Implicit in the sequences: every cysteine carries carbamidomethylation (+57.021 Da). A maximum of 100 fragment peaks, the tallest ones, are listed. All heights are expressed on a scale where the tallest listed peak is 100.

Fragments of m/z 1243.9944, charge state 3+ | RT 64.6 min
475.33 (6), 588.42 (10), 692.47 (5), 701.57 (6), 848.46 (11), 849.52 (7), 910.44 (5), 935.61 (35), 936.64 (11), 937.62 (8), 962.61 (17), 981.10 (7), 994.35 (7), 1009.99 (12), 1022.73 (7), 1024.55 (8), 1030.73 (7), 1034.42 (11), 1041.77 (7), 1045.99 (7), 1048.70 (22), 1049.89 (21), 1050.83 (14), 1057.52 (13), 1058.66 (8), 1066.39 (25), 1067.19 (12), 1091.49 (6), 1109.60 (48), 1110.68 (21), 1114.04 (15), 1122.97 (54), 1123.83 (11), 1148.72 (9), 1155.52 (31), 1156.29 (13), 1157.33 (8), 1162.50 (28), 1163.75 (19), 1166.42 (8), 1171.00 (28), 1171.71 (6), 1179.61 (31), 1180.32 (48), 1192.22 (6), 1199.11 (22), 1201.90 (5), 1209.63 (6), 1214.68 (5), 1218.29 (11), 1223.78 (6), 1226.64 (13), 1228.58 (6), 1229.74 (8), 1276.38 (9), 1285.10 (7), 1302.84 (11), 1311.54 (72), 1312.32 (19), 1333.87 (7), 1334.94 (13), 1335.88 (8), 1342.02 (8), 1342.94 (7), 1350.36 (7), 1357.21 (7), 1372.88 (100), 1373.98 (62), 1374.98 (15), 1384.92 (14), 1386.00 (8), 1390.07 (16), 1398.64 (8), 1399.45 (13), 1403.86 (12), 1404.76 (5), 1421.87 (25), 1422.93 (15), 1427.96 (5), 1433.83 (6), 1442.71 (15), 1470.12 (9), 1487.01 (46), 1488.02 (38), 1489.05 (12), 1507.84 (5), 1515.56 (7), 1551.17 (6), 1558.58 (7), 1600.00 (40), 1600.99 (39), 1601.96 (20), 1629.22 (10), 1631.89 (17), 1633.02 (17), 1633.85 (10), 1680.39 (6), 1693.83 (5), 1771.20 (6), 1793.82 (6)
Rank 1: LEELGVHAIM(+15.99)PGASPIGSGQGILNPLNLSFIIEQAK (90%)
Elemental formula: C167H273N43O51S
Theoretical neutral mass: 3728.9811 Da
Share of listed intensity explained: 56%
Bond coverage: 16 of 35
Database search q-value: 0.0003
Protein match: Thiazole synthase (thiG, O31618)
Neutral mass: 3728.961 Da
Residues whose order the peaks leave open: L1-I9, P11-A13, P15-I16, G17-Q20, P25-N27, E33-K36
Peak assignments: {"y4": 475.33, "y5": 588.42, "y6": 701.57, "y7": 848.46, "y8": 935.61, "y8 iso1": 936.64, "b9": 962.61, "b20 2+": 981.10, "b21 2+": 1009.99, "y9": 1048.70, "b22 2+": 1066.39, "b10": 1109.60, "b10 iso1": 1110.68, "b23 2+": 1122.97, "y22 2+": 1155.52, "b24 2+": 1179.61, "y23 2+": 1199.11, "y26 2+": 1311.54, "b27 2+": 1342.02, "y12": 1372.88, "y12 iso1": 1373.98, "y27 2+": 1384.92, "b28 2+": 1398.64, "b14-H2O": 1403.86, "b14-H2O iso1": 1404.76, "b14": 1421.87, "b14 iso1": 1422.93, "y13": 1487.01, "y13 iso1": 1488.02, "b30 2+": 1515.56, "y14": 1600.00, "y14 iso1": 1600.99, "b16": 1631.89, "b16 iso1": 1633.02}

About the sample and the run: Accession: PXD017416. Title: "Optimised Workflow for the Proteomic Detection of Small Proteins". Taxon: Bacillus subtilis subsp. subtilis str. 168. The sample was digested using trypsin. Fragmentation: CID. Low-resolution MS/MS; allow 0.5 m/z on fragment masses.